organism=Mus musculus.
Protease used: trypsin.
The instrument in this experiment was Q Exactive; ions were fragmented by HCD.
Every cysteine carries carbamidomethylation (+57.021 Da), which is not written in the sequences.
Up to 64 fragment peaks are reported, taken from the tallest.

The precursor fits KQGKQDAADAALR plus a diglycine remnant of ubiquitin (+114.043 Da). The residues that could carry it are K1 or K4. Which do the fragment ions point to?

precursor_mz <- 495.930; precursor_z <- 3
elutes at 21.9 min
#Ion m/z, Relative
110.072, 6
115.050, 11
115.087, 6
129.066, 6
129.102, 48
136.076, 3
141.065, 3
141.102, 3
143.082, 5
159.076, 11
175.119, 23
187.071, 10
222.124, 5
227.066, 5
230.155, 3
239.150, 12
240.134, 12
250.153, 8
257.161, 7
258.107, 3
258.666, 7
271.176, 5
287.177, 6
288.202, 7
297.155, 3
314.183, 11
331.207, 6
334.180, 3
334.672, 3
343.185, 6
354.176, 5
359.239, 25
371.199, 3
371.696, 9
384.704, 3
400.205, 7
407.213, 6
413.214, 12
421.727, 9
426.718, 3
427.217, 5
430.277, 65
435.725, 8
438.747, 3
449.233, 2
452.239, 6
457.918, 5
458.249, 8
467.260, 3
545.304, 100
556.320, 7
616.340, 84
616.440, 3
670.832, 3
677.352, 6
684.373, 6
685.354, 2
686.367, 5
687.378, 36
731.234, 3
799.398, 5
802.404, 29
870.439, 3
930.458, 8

When tested against b2 at 257.161 and b3 at 314.183, the placement at K4 holds and the placement at K1 does not. With the modification at K4, the peptide reads KQGK(+114.04)QDAADAALR.

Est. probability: 0.99
Assignments: y1 +R at 175.119, y2 +L at 288.202, y3 +A at 359.239, y4 +A at 430.277, y5 +D at 545.304, y6 +A at 616.340, y7 +A at 687.378, y8 +D at 802.404, y9 +Q at 930.458, b2 +KQ at 257.161, b3 +G at 314.183, b4 +K(+114.04) at 556.320, b5 +Q at 684.373, b6 +D at 799.398, b6²⁺ at 400.205, b7 +A at 870.439, b7²⁺ at 435.725, y2-NH3 at 271.176, y12-NH3²⁺ at 670.832, b2-H2O at 239.150, b2-NH3 at 240.134, b3-NH3 at 297.155, b5-NH3²⁺ at 334.180, b7-H2O²⁺ at 426.718, b7-NH3²⁺ at 427.217, AA-CO internal at 115.087, AA internal at 143.082, DA-CO internal at 159.076, DA internal at 187.071, DAA internal at 258.107